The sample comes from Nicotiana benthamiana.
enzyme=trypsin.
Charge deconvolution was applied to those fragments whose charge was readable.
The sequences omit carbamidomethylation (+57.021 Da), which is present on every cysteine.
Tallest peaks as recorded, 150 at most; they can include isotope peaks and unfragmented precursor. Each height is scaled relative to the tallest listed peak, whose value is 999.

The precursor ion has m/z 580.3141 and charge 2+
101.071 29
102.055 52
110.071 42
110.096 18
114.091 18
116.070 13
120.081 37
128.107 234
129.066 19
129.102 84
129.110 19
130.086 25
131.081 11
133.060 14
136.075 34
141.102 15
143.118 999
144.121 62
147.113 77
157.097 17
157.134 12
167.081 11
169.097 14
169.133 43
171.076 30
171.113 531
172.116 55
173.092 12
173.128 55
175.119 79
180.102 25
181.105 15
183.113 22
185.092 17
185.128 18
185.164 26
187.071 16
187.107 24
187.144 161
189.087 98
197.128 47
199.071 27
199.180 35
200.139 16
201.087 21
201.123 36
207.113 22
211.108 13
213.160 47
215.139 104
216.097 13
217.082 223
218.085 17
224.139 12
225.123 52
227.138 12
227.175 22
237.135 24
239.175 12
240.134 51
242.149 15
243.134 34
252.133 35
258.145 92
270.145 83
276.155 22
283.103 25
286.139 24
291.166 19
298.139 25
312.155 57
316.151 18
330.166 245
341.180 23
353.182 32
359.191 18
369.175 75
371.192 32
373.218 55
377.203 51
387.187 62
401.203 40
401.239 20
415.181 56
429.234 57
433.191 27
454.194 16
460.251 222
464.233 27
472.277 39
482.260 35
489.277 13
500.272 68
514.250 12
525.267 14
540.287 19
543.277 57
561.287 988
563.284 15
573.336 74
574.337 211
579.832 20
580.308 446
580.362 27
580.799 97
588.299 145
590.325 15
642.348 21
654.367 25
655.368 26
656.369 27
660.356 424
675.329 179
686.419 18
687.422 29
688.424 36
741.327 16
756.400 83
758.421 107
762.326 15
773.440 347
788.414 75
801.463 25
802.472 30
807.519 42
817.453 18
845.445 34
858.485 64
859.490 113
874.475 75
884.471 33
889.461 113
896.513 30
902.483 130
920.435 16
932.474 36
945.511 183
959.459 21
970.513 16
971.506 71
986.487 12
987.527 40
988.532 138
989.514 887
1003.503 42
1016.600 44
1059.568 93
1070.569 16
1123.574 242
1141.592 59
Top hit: AVSELVPSTEK
Estimated confidence: 99%
Calculated mass: 1158.6132 Da | Mass error: +0.4 ppm | Intensity explained: 57% | Bond coverage: 9 of 10 | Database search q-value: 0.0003 | Precursor neutral mass: 1158.614 Da
Peak annotations:
immonium E 102.055
y1-H2O 129.102
y1-NH3 130.086
a2 143.118
a2 isotope 144.121
y1 147.113
internal PS-CO 157.097
internal PS-H2O 167.081
internal VS-H2O 169.097
internal VP-CO 169.133
internal ST-H2O 171.076
b2 171.113
b2 isotope 172.116
internal PS 185.092
internal LV-CO 185.164
internal VS 187.107
internal ST 189.087
internal VP 197.128
internal SE-H2O 199.071
internal LV 213.160
internal EL-CO 215.139
internal SE 217.082
internal SE isotope 218.085
internal EL-H2O 225.123
b3-H2O 240.134
internal EL 243.134
b3 258.145
y2 276.155
internal PST 286.139
internal VSE-H2O 298.139
internal SEL-H2O 312.155
internal VSE 316.151
internal SEL 330.166
y3-H2O 359.191
b4-H2O 369.175
y3 377.203
b4 387.187
internal PSTE 415.181
internal VSEL 429.234
y4 464.233
a5 472.277
b5-H2O 482.260
b5 500.272
y5-H2O 543.277
y5 561.287
y6-H2O 642.348
y6 660.356
y7 773.440
b9 884.471
y8 902.483
y9-H2O 971.506
y9 989.514
y10-H2O 1070.569